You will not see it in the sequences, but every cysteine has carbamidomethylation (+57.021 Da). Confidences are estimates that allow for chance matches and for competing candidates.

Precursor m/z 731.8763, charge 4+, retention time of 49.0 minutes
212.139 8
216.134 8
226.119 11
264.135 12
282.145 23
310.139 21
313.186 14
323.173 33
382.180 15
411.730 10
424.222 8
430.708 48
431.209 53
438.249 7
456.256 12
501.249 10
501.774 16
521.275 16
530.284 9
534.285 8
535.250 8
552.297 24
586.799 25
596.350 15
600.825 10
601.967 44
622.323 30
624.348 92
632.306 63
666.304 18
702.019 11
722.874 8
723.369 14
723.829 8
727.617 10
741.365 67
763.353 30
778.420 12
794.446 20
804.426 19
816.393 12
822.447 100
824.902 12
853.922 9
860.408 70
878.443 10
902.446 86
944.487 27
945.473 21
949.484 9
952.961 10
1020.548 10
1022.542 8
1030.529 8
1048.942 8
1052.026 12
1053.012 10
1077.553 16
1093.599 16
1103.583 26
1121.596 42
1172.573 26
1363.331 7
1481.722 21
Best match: RPTTPAPTPTTPPQPPDPSKPPPGPMQH
Estimated probability: 90%
Modifications: none
Molecular formula: C130H202N36O39S
Calculated mass: 2923.4651 Da
Error: +3.8 ppm
Bonds covered: 11 of 27
Neutral mass: 2923.476 Da
Residues whose order the peaks leave open: R1-T4, P5-A6, P7-T8, P9-T10, P13-Q14, P15-D17, P18-K20, P23-H28
Fragment ions:
| m/z | ion |
|---|---|
| 216.134 | int. SK |
| 226.119 | int. PQ |
| 310.139 | int. PPD |
| 313.186 | int. PSK |
| 323.173 | int. PPQ |
| 382.180 | y7^2 |
| 411.730 | b8^2 |
| 424.222 | int. TPPQ |
| 430.708 | y8^2 |
| 431.209 | y8^2+i |
| 438.249 | b4-18 |
| 456.256 | b4 |
| 501.774 | b10-18^2 |
| 535.250 | int. PQPPD |
| 552.297 | b11-18^2 |
| 586.799 | y11^2 |
| 596.350 | a6 |
| 600.825 | b12-18^2 |
| 601.967 | y17^3 |
| 622.323 | int. PTTPPQ |
| 624.348 | b6 |
| 632.306 | int. PPQPPD |
| 666.304 | y6 |
| 727.617 | p-17^4 |
| 741.365 | y14^2 |
| 763.353 | y7 |
| 822.447 | b8 |
| 853.922 | y16^2 |
| 860.408 | y8 |
| 902.446 | y17^2 |
| 952.961 | y18^2 |
| 1020.548 | b10 |
| 1052.026 | y20^2 |
| 1093.599 | a11 |
| 1103.583 | b11-18 |
| 1121.596 | b11 |
| 1481.722 | y14 |

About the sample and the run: In terms of species, the sample is from Mus musculus. Recorded for this sample: material: brain tryptic digest; dose: 100 ng peptide injected. The digestion used trypsin. Tandem mass spectra were obtained on Q Exactive by means of HCD fragmentation.